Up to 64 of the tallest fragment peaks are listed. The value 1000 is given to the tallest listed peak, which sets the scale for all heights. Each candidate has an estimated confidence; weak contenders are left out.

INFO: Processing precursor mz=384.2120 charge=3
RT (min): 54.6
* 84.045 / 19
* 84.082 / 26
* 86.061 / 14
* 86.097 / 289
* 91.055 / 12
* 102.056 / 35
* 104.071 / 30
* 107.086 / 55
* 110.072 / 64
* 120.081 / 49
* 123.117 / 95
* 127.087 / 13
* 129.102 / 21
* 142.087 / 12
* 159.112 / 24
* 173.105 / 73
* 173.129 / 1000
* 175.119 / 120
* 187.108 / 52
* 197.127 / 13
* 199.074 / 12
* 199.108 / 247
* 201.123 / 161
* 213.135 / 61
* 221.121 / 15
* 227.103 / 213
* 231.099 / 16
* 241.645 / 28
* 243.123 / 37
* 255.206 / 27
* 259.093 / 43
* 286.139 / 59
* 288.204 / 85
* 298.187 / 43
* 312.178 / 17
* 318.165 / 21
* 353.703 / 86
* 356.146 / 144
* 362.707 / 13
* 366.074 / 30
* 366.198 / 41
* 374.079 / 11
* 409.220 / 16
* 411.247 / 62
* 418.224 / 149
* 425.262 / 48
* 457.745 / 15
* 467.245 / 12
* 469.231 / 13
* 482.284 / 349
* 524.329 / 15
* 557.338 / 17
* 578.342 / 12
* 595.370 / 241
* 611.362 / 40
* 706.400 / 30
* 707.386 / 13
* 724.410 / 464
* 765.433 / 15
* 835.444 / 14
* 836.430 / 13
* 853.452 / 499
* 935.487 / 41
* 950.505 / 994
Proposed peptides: {"SLPEEIGHLR": "confident, 99%"}
Elemental formula: C50H83N15O16
Calculated monoisotopic mass: 1149.6142 Da
Precursor error: -0.0 ppm
Intensity explained: 85%
Bond coverage: 8 of 9
Ions assigned: 173.13 [a2+], 950.51 [y8+], 853.45 [y7+], 724.41 [y6+], 482.28 [y4+], 86.10 [L/I immonium], 199.11 [PE-CO internal], 595.37 [y5+], 227.10 [PE internal], 201.12 [b2+], 418.22 [y7-H2O++], 356.15 [PEE internal], 175.12 [y1+], 353.70 [y6-H2O++], 288.20 [y2+], 110.07 [H immonium], 213.14 [y3++], 425.26 [y3+], 259.09 [EE internal], 298.19 [y5++], 102.06 [E immonium], 706.40 [y6-H2O+], 241.65 [y4++], 84.05 [E-H2O immonium], 231.10 [EE-CO internal], 835.44 [y7-H2O+], 362.71 [y6++], 836.43 [y7-NH3+], 469.23 [LPEE internal], 707.39 [y6-NH3+], 578.34 [y5-NH3+], 467.25 [y8-NH3++]

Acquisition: The specimen is from Homo sapiens. Conditions of this sample: extract: MHC class I immunoprecipitated peptides. The peptides under study were measured in the absence of a protease digestion step. Data were collected on orbitrap.